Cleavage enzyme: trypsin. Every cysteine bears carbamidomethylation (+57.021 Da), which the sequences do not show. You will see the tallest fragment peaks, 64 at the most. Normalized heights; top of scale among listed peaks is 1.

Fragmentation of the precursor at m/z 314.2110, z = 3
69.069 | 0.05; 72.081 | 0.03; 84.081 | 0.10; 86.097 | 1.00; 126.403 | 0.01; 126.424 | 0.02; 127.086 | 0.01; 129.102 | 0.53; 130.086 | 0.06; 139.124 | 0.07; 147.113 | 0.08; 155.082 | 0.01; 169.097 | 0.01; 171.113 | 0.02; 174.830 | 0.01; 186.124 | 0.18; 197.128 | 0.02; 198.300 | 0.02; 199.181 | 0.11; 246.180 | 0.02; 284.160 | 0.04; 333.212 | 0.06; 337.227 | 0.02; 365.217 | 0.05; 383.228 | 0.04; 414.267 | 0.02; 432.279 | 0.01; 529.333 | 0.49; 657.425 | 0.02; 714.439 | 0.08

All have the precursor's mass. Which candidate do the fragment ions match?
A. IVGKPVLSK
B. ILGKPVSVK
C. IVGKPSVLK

Candidate B.

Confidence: very high
Assigned peaks: imm. L/I (86.097), y(1)-H2O (129.102), y(5) (529.333), internal GK (186.124), a(2) (199.181), imm. K-NH3 (84.081), y(7) (714.439), y(1) (147.113), y(3) (333.212), y(1)-NH3 (130.086), internal PVS (284.160), internal PVSV (383.228), imm. V (72.081), internal PV (197.128), y(8)^2 (414.267), y(2) (246.180), internal LG (171.113), y(6) (657.425), y(4) (432.279)